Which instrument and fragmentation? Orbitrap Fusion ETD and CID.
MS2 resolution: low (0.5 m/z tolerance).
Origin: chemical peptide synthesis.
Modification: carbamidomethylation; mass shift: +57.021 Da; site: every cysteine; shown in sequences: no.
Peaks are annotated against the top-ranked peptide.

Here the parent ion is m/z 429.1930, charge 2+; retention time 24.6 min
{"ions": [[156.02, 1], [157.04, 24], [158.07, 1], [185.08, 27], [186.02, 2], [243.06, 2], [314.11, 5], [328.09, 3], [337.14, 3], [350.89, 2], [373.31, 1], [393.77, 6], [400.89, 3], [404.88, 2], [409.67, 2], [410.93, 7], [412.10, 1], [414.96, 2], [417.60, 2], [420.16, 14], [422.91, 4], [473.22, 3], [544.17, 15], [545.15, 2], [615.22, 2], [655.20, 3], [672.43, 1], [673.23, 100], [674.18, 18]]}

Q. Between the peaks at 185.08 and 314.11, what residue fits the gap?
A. Gap: 129.03 | Match: glutamate (E) | Residue mass: 129.04

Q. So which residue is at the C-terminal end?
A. Histidine (H).

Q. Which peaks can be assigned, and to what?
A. 156.02 is y1+, 243.06 is y2+, 544.17 is y4+, 673.23 is y5+, 337.14 is y5++, 393.77 is y6++, 185.08 is b2+, 314.11 is b3+, 615.22 is b5+, 655.20 is y5-H2O+, 328.09 is y5-H2O++, 157.04 is a2+, 420.16 is precursor-H2O++, 545.15 is y4+ isotope, 674.18 is y5+ isotope

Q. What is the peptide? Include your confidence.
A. AIEDWSH
How sure: high, 99%
Next best: none found

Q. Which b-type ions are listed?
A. b2, b3 and b5.

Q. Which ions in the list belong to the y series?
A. y1, y2, y4, y5 and y6.

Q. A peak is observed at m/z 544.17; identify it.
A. Ion: y4+. m/z: 544.17. Corresponds to the last 4 residues (DWSH), charge 1+.